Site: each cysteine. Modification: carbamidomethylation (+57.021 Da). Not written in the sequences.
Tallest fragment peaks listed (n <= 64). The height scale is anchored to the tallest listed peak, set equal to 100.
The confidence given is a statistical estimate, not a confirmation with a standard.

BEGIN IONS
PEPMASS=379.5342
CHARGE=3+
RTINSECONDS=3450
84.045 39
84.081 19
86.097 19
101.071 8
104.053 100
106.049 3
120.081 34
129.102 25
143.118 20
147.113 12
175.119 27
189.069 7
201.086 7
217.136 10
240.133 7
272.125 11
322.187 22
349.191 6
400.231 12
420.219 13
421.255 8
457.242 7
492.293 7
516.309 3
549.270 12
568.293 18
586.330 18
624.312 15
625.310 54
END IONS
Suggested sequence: KEMQQAVFR
Certainty: 99%
Mods: none | Formula: C49H81N15O14S | Calculated monoisotopic mass: 1135.5808 Da | Precursor error: -0.0 ppm | Precursor neutral mass: 1135.581 Da | Residues whose order the peaks leave open: K1-Q5
Labelled peaks: 175.12 (y1), 322.19 (y2), 421.26 (y3), 492.29 (y4), 240.13 (b2-H2O), 84.05 (Imm-E-H2O), 84.08 (Imm-K-NH3), 101.07 (Imm-Q), 104.05 (Imm-M), 120.08 (Imm-F)

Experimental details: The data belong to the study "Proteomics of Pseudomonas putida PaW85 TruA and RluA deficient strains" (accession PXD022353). Origin (species): Pseudomonas putida KT2440. Experimental condition: strain: PaW85 (KT2440 isogenic); material: whole cells; genotype: rluA deletion; medium: M9 glucose + casamino acids; time: mid-log phase. Proteins were subjected to digestion with trypsin. The mass spectrometer used for acquisition was LTQ Orbitrap XL.